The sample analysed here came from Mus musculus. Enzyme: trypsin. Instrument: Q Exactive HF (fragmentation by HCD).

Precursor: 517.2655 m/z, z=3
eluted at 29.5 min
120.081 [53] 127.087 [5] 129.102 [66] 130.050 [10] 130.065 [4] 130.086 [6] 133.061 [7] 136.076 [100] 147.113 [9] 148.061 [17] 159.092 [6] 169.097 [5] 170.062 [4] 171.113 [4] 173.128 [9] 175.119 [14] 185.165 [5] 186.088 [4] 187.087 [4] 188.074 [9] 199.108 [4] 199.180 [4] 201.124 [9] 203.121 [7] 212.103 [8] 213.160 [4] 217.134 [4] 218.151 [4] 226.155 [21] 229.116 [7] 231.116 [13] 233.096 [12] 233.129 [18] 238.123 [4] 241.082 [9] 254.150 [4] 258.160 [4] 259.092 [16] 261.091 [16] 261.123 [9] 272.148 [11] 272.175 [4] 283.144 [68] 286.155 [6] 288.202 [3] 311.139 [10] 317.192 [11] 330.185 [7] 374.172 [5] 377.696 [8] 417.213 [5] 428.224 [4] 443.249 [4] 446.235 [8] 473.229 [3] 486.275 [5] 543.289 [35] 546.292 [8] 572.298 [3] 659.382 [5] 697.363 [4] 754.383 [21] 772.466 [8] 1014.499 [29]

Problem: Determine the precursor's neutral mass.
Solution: A neutral mass of 1548.775 Da follows from (m/z − 1.00728) × 3.

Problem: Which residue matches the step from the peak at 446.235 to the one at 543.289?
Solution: A residue mass of 97.053, that of proline (P), matches the observed gap of 97.054.

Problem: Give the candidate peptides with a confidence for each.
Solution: YFPKPYPNPEAAR
Probability correct: 99%
Alternatives: none found

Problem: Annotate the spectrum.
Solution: {"imm. F": 120.081, "imm. Y": 136.076, "y1": 175.119, "int. PN": 212.103, "int. PK": 226.155, "int. PY-CO": 233.129, "int. PY": 261.123, "y5^2": 272.148, "a2": 283.144, "b2": 311.139, "y3": 317.192, "y7^2": 377.696, "y4-H2O": 428.224, "y4": 446.235, "y5": 543.289, "int. PKPYPN": 697.363, "y7": 754.383, "y9": 1014.499}

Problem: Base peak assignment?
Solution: At m/z 136.076 the ion is imm. Y, which denotes the immonium ion of tyrosine.